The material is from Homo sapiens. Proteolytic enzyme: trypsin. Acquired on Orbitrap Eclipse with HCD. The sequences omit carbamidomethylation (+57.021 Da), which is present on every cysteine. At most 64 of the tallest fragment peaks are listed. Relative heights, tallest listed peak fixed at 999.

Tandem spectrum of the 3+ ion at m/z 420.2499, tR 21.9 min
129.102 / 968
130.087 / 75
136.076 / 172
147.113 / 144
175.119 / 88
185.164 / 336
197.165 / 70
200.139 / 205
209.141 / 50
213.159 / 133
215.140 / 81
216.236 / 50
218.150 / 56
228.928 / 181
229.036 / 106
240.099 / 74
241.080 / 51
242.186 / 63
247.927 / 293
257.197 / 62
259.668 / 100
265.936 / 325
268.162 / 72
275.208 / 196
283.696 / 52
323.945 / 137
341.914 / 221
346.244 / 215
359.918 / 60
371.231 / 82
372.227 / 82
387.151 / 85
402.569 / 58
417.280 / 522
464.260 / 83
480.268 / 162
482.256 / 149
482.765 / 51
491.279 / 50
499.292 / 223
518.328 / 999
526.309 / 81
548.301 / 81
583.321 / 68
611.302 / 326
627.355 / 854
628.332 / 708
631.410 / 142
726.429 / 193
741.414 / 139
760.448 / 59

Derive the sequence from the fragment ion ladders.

The neutral mass is 1257.728 Da for the 3+ precursor at m/z 420.2499.

y series from the C-terminal end, starting value H2O + H+ (19.018):
y1 147.113: +128.095 = K
y2 275.208: +128.095 = K
y3 346.244: +71.036 = A
y4 417.280: +71.036 = A
y5 518.328: +101.048 = T
y6 631.410: +113.082 = L/I
y7 760.448: +129.038 = E
From the last y ion to the whole peptide (MH+): 498.29 = a gap that this step does not resolve

From a start of one proton (1.007), the b ions read from the N-terminal end:
b2 242.186: +241.179 = tentatively K + L/I, order unknown
b3 371.231: +129.045 = E
b4 499.292: +128.061 = Q
b5 628.332: +129.040 = E
b6 741.414: +113.082 = L/I

Sequence with mass gaps: [241.179 Da]EQELTAAKK. L stands for leucine or isoleucine, which have the same mass.

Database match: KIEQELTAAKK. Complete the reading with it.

241.179: KI, 241.179 by calculation
The whole peptide comes to 1257.729 Da, against 1257.728 measured.

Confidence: almost certain, 99%
Explained peaks:
518.328 y5
129.102 y1-H2O
628.332 b5
417.280 y4
611.302 b5-NH3
499.292 b4
346.244 y3
200.139 internal AK
275.208 y2
482.256 b4-NH3
147.113 y1
631.410 y6
741.414 b6
259.668 y5++
387.151 internal EQE
371.231 b3
215.140 internal LT
548.301 b10-NH3++
130.087 y1-NH3
242.186 b2
257.197 y2-H2O
760.448 y7
209.141 y4++